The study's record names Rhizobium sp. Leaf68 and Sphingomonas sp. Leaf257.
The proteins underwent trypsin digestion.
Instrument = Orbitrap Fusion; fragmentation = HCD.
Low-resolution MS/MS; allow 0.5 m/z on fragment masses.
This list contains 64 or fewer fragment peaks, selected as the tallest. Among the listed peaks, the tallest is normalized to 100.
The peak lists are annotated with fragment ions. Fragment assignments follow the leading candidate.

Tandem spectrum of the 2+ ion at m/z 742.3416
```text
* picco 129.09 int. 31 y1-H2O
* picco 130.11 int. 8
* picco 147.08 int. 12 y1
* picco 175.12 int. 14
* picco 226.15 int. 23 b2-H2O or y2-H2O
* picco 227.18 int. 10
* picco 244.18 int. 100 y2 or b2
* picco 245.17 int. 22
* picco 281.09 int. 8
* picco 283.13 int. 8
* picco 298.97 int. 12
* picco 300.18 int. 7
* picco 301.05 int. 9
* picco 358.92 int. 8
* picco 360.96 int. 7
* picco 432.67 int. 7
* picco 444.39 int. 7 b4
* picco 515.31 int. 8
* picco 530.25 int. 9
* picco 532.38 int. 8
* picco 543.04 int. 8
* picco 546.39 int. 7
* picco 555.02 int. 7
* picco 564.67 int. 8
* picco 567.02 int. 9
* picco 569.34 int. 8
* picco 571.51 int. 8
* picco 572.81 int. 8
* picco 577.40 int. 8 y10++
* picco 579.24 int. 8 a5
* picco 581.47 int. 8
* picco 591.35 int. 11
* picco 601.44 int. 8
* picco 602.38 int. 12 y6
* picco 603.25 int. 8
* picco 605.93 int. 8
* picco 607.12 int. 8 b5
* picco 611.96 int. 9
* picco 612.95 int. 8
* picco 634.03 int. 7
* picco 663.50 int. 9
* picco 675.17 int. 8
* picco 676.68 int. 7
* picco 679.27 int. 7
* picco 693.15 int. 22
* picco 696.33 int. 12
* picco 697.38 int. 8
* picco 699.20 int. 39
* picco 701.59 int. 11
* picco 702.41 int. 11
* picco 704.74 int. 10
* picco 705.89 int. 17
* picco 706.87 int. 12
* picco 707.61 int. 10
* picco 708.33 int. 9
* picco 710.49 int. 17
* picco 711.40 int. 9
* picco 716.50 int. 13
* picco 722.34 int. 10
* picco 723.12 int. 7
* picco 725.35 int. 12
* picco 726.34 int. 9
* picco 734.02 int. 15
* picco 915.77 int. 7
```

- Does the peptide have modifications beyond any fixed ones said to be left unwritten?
  Affirmative: carbamidomethylation on C6.

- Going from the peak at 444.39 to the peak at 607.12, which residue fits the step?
  A gap of 162.73 fits tyrosine (Y), residue mass 163.06.

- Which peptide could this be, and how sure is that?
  {"KDSLYC(+57.02)DAATDPK": "confident"}